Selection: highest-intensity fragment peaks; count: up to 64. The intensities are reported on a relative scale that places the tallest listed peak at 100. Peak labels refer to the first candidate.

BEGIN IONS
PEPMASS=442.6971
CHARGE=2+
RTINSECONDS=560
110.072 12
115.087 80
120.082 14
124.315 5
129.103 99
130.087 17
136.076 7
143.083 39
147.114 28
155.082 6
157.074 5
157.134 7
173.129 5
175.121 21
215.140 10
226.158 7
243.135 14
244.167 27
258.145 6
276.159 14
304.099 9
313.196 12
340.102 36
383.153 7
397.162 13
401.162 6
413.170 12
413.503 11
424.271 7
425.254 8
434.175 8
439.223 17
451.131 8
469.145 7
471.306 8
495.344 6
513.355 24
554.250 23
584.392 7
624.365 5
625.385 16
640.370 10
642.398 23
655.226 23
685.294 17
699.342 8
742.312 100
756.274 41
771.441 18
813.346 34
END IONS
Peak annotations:
- y(1), 147.114
- y(2), 276.159
- y(3), 439.223
- y(4), 554.250
- y(5), 685.294
- y(6), 742.312
- y(7), 813.346
- b(2), 143.083
- y(1)-H2O, 129.103
- y(1)-NH3, 130.087
- y(2)-H2O, 258.145
- a(2), 115.087
- GMD internal, 304.099
- Imm-Y, 136.076
Peptide: AAGMDYEK
Confidence in the match: 0.99
PTMs: none; Precursor mass error: +5.7 ppm; Bond coverage: 7 of 7; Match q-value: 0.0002; Protein: Serine hydrolase (C3Y92_13620, A0A4P6HN78); Protein positions: 201-208; Precursor neutral mass: 883.380 Da; Residues whose order the peaks leave open: none

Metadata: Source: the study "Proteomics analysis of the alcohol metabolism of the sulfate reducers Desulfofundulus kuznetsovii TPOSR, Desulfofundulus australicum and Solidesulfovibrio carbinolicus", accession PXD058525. The sample: material: cells; genotype: wild type; treatment: electron donor: ethanol; dose: 20 mM; medium: sulfate basal medium with cobalt and vitamin B12; time: mid-exponential phase. Protease used: trypsin. The instrument in this experiment was Orbitrap Exploris 480; ions were fragmented by HCD.